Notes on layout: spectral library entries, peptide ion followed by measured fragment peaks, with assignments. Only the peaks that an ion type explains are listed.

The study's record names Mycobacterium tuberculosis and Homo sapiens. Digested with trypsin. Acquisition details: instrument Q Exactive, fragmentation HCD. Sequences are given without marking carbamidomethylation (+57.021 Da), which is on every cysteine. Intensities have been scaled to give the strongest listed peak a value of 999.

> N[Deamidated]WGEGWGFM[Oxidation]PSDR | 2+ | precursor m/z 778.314
474.2292=999 y4
761.3537=773 y7-CH4SO
175.1183=725 y1
274.1174=713 a2
159.0909=662 immonium W
1004.4535=640 y9-CH4SO
825.3515=583 y7
1190.5201=552 y11-CH4SO
302.1122=331 b2
1068.4508=280 y9
947.4337=268 y8-CH4SO
120.0805=213 immonium F
284.1008=213 b2-H2O
621.2622=187 y5
359.1319=186 b3
187.0707=163 int. GE
1254.5209=149 y11
457.1990=141 y4-NH3
557.2639=138 y5-CH4SO
768.3246=134 y6
301.1286=133 int. GWG
How sure: 99%

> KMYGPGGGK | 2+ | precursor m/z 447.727
129.1019=999 y1-H2O
415.2292=331 y5
472.2528=279 y6
635.3107=256 y7
130.0862=220 y1-NH3
136.0752=220 immonium Y
147.1123=192 y1
766.3588=188 y8
261.1543=88 y3
104.0531=80 immonium M
212.1031=71 int. GPG
How sure: 99%